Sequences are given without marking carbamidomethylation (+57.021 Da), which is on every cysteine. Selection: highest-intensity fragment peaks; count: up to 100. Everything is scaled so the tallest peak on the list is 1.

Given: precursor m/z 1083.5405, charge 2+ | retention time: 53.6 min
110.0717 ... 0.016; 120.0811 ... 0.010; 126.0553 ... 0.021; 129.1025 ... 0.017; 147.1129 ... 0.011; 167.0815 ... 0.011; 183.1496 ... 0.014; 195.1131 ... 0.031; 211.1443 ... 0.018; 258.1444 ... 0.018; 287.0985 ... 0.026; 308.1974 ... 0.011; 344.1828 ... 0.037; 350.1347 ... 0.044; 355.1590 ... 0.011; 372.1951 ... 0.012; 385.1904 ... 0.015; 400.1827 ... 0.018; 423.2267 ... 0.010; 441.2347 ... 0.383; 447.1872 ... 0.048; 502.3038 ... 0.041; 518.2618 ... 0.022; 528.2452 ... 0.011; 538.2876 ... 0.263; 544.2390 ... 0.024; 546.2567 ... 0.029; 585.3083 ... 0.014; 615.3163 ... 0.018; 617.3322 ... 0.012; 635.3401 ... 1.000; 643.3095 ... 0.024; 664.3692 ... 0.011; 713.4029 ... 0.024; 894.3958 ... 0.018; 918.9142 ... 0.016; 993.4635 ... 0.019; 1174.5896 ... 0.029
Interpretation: NGNIIEHDVPEHFFGELAK (confidence 60%) or GDLLFIDQPTGTGFSVEQNK (confidence 15%) or another sequence or form (confidence 25%)
The evidence is split between these peptides.
Observed mass: 2165.066 Da
Peaks accounted for, taking the likeliest candidate: 147.1129 y1 +K; 664.3692 y6; 1174.5896 y10; 129.1025 y1-H2O; 110.0717 imm. H; 120.0811 imm. F

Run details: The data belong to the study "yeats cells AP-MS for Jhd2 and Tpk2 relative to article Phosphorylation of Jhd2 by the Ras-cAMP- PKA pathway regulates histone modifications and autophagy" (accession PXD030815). The sample originates from Saccharomyces cerevisiae. Cleaved with trypsin. Spectra were acquired by HCD fragmentation; the instrument was Q Exactive HF.